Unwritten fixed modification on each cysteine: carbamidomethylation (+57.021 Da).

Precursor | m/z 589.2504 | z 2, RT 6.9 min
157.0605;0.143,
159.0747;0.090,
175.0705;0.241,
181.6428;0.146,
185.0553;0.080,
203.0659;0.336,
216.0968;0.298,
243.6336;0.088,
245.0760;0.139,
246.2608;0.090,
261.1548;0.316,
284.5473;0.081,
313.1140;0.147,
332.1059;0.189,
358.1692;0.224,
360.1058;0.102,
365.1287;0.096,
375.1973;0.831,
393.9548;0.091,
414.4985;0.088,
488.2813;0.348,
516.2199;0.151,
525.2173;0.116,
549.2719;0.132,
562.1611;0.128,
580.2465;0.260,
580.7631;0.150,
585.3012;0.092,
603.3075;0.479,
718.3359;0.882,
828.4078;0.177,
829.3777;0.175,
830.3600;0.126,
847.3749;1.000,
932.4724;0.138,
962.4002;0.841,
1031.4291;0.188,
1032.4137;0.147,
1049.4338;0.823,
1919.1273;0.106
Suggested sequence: GASDEDDINNK
Conf.: confident
Monoisotopic mass: 1176.4895 Da
Precursor error: -2.7 ppm
Bonds covered: 8 of 10
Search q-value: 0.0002
Protein: Transcriptional regulatory protein RXT2 (RXT2, P38255)
Position in protein: 247-257
Interpreted peaks: 159.0747 -> int(AS); 175.0705 -> int(SD-CO); 185.0553 -> int(SD-H2O); 203.0659 -> int(SD); 216.0968 -> b3; 245.0760 -> int(DE); 261.1548 -> y2; 313.1140 -> b4-H2O; 332.1059 -> int(SDE); 358.1692 -> y3-NH3; 375.1973 -> y3; 488.2813 -> y4; 516.2199 -> y9-H2O^2+; 525.2173 -> y9^2+; 580.2465 -> prec-H2O^2+; 585.3012 -> y5-H2O; 603.3075 -> y5; 718.3359 -> y6; 847.3749 -> y7; 962.4002 -> y8; 1031.4291 -> y9-H2O; 1032.4137 -> y9-NH3; 1049.4338 -> y9

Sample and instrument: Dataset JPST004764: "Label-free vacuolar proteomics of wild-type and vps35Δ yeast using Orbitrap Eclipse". Origin (species): Saccharomyces cerevisiae. Sample conditions: strain: BY4741; material: isolated vacuoles; genotype: vps35 deletion; time: stationary phase. The enzyme used for digestion was trypsin. MS/MS on Orbitrap Eclipse, fragmentation by HCD.